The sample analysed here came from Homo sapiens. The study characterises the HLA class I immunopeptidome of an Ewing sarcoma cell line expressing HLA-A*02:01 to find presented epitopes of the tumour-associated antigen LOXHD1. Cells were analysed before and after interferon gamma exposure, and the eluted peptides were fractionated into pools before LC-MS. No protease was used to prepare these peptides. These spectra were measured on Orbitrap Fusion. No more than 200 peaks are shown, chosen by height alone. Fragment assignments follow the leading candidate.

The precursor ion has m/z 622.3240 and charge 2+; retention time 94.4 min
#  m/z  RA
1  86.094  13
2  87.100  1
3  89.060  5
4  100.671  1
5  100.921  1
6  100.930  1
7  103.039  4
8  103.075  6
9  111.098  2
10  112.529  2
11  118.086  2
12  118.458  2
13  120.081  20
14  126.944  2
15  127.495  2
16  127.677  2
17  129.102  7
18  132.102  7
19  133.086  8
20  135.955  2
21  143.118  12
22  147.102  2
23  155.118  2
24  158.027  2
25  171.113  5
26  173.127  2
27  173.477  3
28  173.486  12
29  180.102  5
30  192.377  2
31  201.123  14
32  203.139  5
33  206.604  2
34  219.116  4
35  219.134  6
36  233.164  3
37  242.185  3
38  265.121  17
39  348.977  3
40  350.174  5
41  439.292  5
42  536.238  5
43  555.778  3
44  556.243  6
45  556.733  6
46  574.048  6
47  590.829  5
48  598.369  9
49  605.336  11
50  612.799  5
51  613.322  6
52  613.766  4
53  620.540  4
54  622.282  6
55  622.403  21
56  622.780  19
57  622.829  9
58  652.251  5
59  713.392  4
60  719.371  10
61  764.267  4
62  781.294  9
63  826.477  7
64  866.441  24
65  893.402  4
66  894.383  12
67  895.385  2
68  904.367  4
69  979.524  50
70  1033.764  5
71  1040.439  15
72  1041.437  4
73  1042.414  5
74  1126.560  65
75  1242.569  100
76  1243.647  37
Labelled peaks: 118.086 is y1, 265.121 is y2, 242.185 is b2, 719.371 is b6, 866.441 is b7, 979.524 is b8, 1126.560 is b9, 201.123 is y2-CH4SO, 613.322 is p-H2O++, 86.094 is immonium L/I, 120.081 is immonium F
Best hit: KLTDFNFLM[Oxidation]V 99%
Intensity explained: 32% | Cleavages seen: 5 of 9 | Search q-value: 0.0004 | Neutral mass: 1242.633 Da | Stretches of unproven order: K1-L2, T3-N6